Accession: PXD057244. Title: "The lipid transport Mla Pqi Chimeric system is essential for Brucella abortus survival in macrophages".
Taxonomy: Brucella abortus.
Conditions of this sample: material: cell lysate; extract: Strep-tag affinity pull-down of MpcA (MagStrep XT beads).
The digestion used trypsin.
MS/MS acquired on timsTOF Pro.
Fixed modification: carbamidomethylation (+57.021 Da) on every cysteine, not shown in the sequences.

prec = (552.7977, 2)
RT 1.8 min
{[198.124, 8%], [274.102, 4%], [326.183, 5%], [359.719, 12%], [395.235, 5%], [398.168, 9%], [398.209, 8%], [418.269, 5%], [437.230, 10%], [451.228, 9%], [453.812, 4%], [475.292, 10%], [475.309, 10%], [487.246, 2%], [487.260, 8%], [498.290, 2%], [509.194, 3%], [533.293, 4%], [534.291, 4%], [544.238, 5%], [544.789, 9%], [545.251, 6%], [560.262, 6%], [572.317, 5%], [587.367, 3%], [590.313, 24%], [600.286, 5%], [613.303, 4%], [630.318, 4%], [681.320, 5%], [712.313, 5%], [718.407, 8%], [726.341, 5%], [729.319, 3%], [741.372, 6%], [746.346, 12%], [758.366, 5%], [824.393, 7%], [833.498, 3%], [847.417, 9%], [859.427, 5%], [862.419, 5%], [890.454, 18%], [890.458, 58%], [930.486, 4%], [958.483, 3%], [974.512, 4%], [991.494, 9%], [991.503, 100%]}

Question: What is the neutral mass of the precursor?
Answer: 1103.581 Da, where the mass equals 2 times (m/z − 1.00728).

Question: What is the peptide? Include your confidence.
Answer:
  ITGDKN(+0.98)GATVK (prob. 0.99)

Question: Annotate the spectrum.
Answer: 274.10 -> internal-TGD; 418.27 -> y4; 475.29 -> y5; 487.25 -> y10-H2O^2; 590.31 -> y6; 630.32 -> b6; 718.41 -> y7; 758.37 -> b8; 859.43 -> b9; 890.46 -> y9; 930.49 -> a10; 958.48 -> b10; 991.50 -> y10

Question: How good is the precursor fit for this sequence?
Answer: theoretical_mz=552.7984; error=-1.3 ppm.

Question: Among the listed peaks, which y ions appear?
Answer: y4, y5, y6, y7, y9 and y10.

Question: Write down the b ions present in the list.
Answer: b6, b8, b9 and b10.

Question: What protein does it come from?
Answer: 3-methylmercaptopropionyl-CoA dehydrogenase (BruAb1_0435, Q57EV3), residues 56 to 66.